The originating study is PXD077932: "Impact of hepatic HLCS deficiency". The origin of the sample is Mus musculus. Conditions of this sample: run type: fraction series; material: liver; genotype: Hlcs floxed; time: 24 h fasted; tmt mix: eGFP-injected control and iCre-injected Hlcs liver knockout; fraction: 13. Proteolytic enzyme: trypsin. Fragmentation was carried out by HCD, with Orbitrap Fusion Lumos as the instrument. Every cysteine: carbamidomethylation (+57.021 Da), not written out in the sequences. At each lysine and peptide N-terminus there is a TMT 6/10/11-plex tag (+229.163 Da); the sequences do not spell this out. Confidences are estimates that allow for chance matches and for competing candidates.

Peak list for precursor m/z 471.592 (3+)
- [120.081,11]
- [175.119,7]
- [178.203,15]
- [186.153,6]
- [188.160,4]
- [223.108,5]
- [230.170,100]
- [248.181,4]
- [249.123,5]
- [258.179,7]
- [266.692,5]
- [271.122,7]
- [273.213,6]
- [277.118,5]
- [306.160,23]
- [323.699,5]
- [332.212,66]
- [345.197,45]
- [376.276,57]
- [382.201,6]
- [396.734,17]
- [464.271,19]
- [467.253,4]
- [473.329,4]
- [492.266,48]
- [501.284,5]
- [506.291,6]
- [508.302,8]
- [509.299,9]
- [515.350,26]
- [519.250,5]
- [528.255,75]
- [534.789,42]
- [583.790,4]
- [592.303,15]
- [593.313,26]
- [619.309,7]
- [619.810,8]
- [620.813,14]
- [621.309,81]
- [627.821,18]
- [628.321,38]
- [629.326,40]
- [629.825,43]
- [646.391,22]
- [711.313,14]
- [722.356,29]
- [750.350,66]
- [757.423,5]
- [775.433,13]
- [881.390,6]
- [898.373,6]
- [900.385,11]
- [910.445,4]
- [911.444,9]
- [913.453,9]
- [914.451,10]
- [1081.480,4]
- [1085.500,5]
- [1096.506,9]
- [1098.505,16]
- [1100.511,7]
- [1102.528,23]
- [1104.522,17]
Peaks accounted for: 230.170 intact tag, 621.309 b3, 750.350 b4, 332.212 y3++, 376.276 y1, 492.266 b2, 345.197 b1, 534.789 y6++, 722.356 a4, 593.313 a3, 515.350 y2-NH3, 646.391 y3-NH3, 464.271 a2, 396.734 y4++, 775.433 y4-NH3, 120.081 immonium F, 258.179 y2-NH3++, 881.390 b5, 519.250 b6++, 249.123 int FE-CO, 266.692 y2++, 277.118 int FE, 323.699 y3-NH3++
Top hit: DFEEMRK (99%)
PTMs: only the fixed ones | Molecular formula: C56[13C]8H103N13[15N]2O18S | Theoretical neutral mass: 1411.7535 Da | From protein: Cytochrome c oxidase subunit 6C (Cox6c, Q9CPQ1) | Protein positions: 62-68 | Protein's organism: Mus musculus | Precursor neutral mass: 1411.754 Da | Order not fixed by the main ion series: none